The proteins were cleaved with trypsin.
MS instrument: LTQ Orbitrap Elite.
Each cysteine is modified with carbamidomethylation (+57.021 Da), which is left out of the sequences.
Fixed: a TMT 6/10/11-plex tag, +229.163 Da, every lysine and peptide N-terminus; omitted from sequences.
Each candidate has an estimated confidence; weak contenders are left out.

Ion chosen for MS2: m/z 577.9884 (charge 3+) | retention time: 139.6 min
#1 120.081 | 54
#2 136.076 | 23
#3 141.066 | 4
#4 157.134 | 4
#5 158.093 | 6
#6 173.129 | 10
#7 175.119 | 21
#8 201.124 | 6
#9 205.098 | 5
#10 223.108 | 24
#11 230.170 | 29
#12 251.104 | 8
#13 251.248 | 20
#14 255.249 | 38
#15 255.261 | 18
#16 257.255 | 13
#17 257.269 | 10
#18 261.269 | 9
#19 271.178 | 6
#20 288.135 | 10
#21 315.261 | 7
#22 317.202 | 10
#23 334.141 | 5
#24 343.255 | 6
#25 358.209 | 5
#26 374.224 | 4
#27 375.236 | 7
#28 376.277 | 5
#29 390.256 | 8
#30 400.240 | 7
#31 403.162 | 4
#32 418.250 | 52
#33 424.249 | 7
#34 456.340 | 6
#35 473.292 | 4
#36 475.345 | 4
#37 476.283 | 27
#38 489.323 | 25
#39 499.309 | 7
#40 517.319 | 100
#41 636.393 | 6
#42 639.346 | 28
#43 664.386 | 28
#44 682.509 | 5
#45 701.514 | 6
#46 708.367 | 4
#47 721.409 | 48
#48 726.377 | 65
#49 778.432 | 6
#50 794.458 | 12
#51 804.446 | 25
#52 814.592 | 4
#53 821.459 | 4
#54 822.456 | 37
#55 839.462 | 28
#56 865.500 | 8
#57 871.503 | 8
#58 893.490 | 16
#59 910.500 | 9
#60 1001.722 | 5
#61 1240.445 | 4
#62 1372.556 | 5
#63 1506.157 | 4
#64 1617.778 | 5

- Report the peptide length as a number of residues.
  Length: 14 residues.

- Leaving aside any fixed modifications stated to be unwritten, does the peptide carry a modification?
  No reportable modification.

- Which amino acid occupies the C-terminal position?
  R, arginine.

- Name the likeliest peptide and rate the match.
  1. STVFGTALSYTSLR (almost certain, 99%)

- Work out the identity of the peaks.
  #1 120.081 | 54 F immonium
#2 136.076 | 23 Y immonium
#3 141.066 | 4 none
#4 157.134 | 4 none
#5 158.093 | 6 y1-NH3
#6 173.129 | 10 internal-TV-CO
#7 175.119 | 21 y1
#8 201.124 | 6 internal-TV
#9 205.098 | 5 internal-FG
#10 223.108 | 24 internal-SY-CO
#11 230.170 | 29 cleaved tag
#12 251.104 | 8 internal-SY
#13 251.248 | 20 none
#14 255.249 | 38 none
#15 255.261 | 18 none
#16 257.255 | 13 none
#17 257.269 | 10 none
#18 261.269 | 9 none
#19 271.178 | 6 y2-NH3
#20 288.135 | 10 none
#21 315.261 | 7 none
#22 317.202 | 10 b1
#23 334.141 | 5 none
#24 343.255 | 6 none
#25 358.209 | 5 y3-NH3
#26 374.224 | 4 none
#27 375.236 | 7 y3
#28 376.277 | 5 none
#29 390.256 | 8 a2
#30 400.240 | 7 b2-H2O
#31 403.162 | 4 none
#32 418.250 | 52 b2
#33 424.249 | 7 none
#34 456.340 | 6 none
#35 473.292 | 4 none
#36 475.345 | 4 none
#37 476.283 | 27 y4
#38 489.323 | 25 a3
#39 499.309 | 7 b3-H2O
#40 517.319 | 100 b3
#41 636.393 | 6 a4
#42 639.346 | 28 y5
#43 664.386 | 28 b4
#44 682.509 | 5 none
#45 701.514 | 6 none
#46 708.367 | 4 none
#47 721.409 | 48 b5
#48 726.377 | 65 y6
#49 778.432 | 6 none
#50 794.458 | 12 a6
#51 804.446 | 25 b6-H2O
#52 814.592 | 4 none
#53 821.459 | 4 y7-H2O
#54 822.456 | 37 b6
#55 839.462 | 28 y7
#56 865.500 | 8 a7
#57 871.503 | 8 none
#58 893.490 | 16 b7
#59 910.500 | 9 y8
#60 1001.722 | 5 none
#61 1240.445 | 4 none
#62 1372.556 | 5 none
#63 1506.157 | 4 none
#64 1617.778 | 5 none